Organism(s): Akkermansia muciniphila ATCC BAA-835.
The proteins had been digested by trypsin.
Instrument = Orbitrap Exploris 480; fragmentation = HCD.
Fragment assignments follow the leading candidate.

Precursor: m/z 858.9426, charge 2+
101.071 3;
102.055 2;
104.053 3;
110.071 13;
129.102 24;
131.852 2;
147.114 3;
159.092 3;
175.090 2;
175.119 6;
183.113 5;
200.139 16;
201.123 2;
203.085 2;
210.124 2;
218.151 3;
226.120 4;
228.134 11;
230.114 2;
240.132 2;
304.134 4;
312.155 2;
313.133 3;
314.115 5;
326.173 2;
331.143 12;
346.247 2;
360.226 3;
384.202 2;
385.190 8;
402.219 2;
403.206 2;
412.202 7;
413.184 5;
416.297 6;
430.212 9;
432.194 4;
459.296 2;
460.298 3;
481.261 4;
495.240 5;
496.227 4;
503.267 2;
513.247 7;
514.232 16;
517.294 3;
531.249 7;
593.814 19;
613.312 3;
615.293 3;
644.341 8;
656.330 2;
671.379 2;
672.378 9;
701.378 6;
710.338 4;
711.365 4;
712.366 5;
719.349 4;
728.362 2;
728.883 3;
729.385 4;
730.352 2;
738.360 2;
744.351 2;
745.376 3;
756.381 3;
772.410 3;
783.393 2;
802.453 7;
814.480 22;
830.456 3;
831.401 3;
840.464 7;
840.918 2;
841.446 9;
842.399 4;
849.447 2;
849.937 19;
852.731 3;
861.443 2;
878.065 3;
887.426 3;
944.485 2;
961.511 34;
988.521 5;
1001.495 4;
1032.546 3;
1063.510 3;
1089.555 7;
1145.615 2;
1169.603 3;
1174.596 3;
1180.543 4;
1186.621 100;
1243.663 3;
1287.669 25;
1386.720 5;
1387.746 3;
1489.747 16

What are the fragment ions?
101.07: a1 | 102.06: imm(E) | 175.09: VC-CO internal | 175.12: y1 | 183.11: VT-H2O internal | 200.14: a2 | 201.12: VT internal | 203.09: VC internal | 210.12: b2-H2O | 226.12: PGA internal | 228.13: b2 | 304.13: CVT internal | 313.13: b3-H2O | 314.12: b3-NH3 | 331.14: b3 | 402.22: a4 | 412.20: b4-H2O | 413.18: b4-NH3 | 416.30: y3 | 430.21: b4 | 481.26: y8 2+ | 513.25: b5-H2O | 514.23: b5-NH3 | 593.81: y11 2+ | 644.34: y12 2+ | 738.36: b8-H2O | 745.38: y14 2+ | 849.94: parent-H2O 2+ | 944.49: y8-NH3 | 961.51: y8 | 1032.55: y9 | 1169.60: y11-NH3 | 1186.62: y11 | 1287.67: y12 | 1489.75: y14

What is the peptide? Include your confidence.
1. QVCVTPGAPGFEDKIR (99%)
Likely interfering peptide: VEDRTFICSEKEEDAGPTNHWADPVEMKAK/4 at m/z 858.90, with 147.11: y1 | 218.15: y2 | 346.25: y3 | 802.45: y7 | 861.44: b7 | 1174.60: y10